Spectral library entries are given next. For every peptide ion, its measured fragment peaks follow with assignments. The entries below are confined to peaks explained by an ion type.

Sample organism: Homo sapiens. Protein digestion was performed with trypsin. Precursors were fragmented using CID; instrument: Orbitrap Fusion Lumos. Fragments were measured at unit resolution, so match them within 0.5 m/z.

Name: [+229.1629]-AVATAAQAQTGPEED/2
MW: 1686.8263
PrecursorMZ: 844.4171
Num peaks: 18
471.30 13 b3
489.19 23 y4
546.16 37 y5
572.21 16 b4
643.41 20 b5
647.12 63 y6
714.28 29 b6
775.27 48 y7
776.40 18 y7 13C
835.37 100 precursor-H2O(2+)
913.49 40 b8
974.34 17 y9
1041.43 80 b9
1045.37 17 y10
1116.41 7 y11
1142.55 62 b10
1199.74 38 b11
1217.45 7 y12
Match probability: 99%